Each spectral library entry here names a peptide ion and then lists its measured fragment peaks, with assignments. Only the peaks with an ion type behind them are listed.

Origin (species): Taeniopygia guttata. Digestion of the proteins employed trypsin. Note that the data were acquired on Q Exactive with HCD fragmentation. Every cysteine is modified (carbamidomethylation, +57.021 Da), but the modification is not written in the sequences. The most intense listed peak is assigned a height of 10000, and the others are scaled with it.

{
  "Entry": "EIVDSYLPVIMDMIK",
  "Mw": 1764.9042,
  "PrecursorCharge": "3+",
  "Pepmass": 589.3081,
  "peaks": {"129.102": [1881, "y1-H2O"], "130.086": [1013, "y1-NH3"], "136.076": [10000, "imm(Y)"], "147.112": [2142, "y1"], "169.133": [5449, "internal PV-CO"], "197.128": [4902, "internal PV"], "215.103": [991, "internal VD"], "215.139": [4111, "a2"], "243.134": [1726, "b2"], "247.075": [720, "internal MD"], "260.199": [497, "y2"], "324.191": [841, "b3-H2O"], "360.157": [759, "internal IMD"], "378.112": [846, "internal MDM"], "391.237": [610, "y3"], "506.267": [622, "y4"], "556.278": [809, "internal PVIMD"], "637.298": [1860, "y5"], "750.393": [3638, "y6"], "849.449": [1937, "y7"], "946.502": [4866, "y8"]}
}
ID confidence: 99%

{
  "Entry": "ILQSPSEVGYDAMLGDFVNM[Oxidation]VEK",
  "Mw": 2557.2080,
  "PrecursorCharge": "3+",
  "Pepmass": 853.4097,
  "peaks": {"193.097": [1031, "internal GY-CO"], "198.087": [697, "internal QS-H2O"], "199.181": [3403, "a2"], "214.118": [681, "internal VN"], "216.098": [1742, "internal QS"], "221.092": [826, "internal GY"], "227.175": [3677, "b2"], "242.149": [724, "internal LQ"], "258.144": [1191, "y2-H2O"], "262.085": [710, "internal NM[Oxidation]"], "276.155": [937, "y2"], "279.097": [867, "internal YD"], "286.139": [1106, "internal EVG"], "314.134": [817, "internal PSE"], "336.120": [1611, "internal GYD"], "355.235": [1473, "b3"], "361.153": [740, "internal VNM[Oxidation]"], "375.227": [1267, "y3"], "413.201": [789, "internal PSEV"], "435.185": [953, "internal VGYD"], "442.264": [1052, "b4"], "522.256": [881, "y4"], "572.304": [1252, "y5-CH4SO"], "636.300": [3843, "y5"], "671.371": [1031, "y6-CH4SO"], "735.367": [2617, "y6"], "755.395": [1407, "b7"], "882.435": [1964, "y7"], "911.475": [1109, "b9"], "933.471": [1234, "y8-CH4SO"], "990.489": [4697, "y9-CH4SO"], "997.467": [2299, "y8"], "1054.487": [10000, "y9"], "1103.573": [1570, "y10-CH4SO"], "1150.541": [738, "y10-NH3"], "1167.571": [3425, "y10"], "1189.564": [1517, "b11"], "1234.607": [434, "y11-CH4SO"], "1242.590": [1052, "b12-H2O"], "1260.605": [2455, "b12"], "1298.603": [964, "y11"], "1391.655": [762, "b13"]}
}
ID confidence: 99%

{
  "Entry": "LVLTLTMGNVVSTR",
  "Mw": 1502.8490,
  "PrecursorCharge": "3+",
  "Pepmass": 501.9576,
  "peaks": {"104.053": [2496, "imm(M)"], "158.092": [712, "y1-NH3"], "172.072": [841, "internal GN"], "175.119": [2759, "y1"], "185.165": [8208, "a2"], "187.144": [2847, "internal LT-CO"], "197.128": [1653, "internal LT-H2O"], "205.100": [639, "internal TM-CO"], "213.160": [4622, "b2"], "215.139": [2124, "internal LT"], "233.094": [491, "internal TM"], "259.140": [649, "y2-NH3"], "276.167": [786, "y2"], "298.176": [714, "internal TLT-H2O"], "316.186": [510, "internal TLT"], "326.243": [712, "b3"], "346.173": [735, "y3-NH3"], "363.198": [7534, "y3"], "409.280": [1082, "b4-H2O"], "427.291": [902, "b4"], "462.267": [10000, "y4"], "561.334": [1902, "y5"], "675.380": [944, "y6"], "715.370": [1042, "y7-NH3"], "732.402": [2786, "y7"], "846.405": [285, "y8-NH3"], "863.443": [1348, "y8"], "964.490": [1564, "y9"]}
}
ID confidence: 99%

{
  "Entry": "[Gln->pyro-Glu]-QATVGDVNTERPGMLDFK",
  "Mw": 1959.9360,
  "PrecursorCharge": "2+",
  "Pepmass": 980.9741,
  "peaks": {"147.113": [2585, "y1"], "173.129": [782, "internal TV-CO"], "201.124": [420, "internal TV"], "216.098": [406, "internal NT"], "272.124": [1102, "internal VGD"], "276.172": [739, "y2-H2O"], "284.124": [981, "b3"], "294.181": [10000, "y2"], "355.198": [2161, "a4"], "365.181": [1170, "b4-H2O"], "373.171": [396, "internal TVGD"], "383.192": [2478, "b4"], "409.208": [1333, "y3"], "440.213": [584, "b5"], "514.233": [419, "internal PGMLD"], "522.293": [652, "y4"], "555.240": [1721, "b6"], "654.312": [700, "b7"], "703.857": [1050, "y12²⁺"], "789.393": [206, "y7-H2O"], "789.885": [502, "y14²⁺"], "807.407": [2046, "y7"], "963.514": [971, "y8"], "971.971": [481, "precursor-H2O²⁺"], "972.460": [819, "precursor-NH3²⁺"], "1092.558": [676, "y9"], "1154.541": [1738, "b11"], "1193.595": [1163, "y10"], "1289.635": [362, "y11-H2O"], "1290.614": [550, "b13-H2O"], "1307.638": [2279, "y11"], "1406.711": [1031, "y12"], "1439.653": [487, "b14"], "1521.733": [604, "y13"], "1524.752": [359, "a15"], "1552.745": [703, "b15"], "1560.747": [206, "y14-H2O"], "1561.733": [490, "y14-NH3"], "1578.757": [2000, "y14"], "1667.767": [5566, "b16"], "1814.839": [536, "b17"]}
}
ID confidence: 99%

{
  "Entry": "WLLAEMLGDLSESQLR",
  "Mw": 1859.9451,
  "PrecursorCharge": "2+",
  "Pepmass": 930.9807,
  "peaks": {"157.134": [405, "internal LA-CO"], "159.092": [2454, "imm(W)"], "175.119": [1254, "y1"], "185.129": [1099, "internal LA"], "199.180": [409, "internal LL-CO"], "201.087": [518, "internal AE"], "227.176": [600, "internal LL"], "272.176": [7725, "a2"], "288.203": [495, "y2"], "298.212": [487, "internal LLA"], "300.171": [7944, "b2"], "314.171": [1510, "internal LAE"], "332.128": [697, "internal AEM"], "413.255": [2159, "b3"], "416.260": [311, "y3"], "427.254": [527, "internal LLAE"], "445.211": [801, "internal LAEM"], "484.294": [550, "b4"], "503.294": [1641, "y4"], "585.338": [406, "a5"], "613.336": [695, "b5"], "614.332": [305, "y5-H2O"], "632.337": [837, "y5"], "719.368": [2390, "y6"], "744.377": [977, "b6"], "832.452": [3728, "y7"], "857.459": [324, "b7"], "947.477": [1757, "y8"], "1004.500": [10000, "y9"], "1117.584": [4717, "y10"], "1248.625": [4148, "y11"], "1359.665": [430, "y12-H2O"], "1377.667": [3516, "y12"], "1448.707": [4075, "y13"], "1561.791": [3125, "y14"]}
}
ID confidence: 99%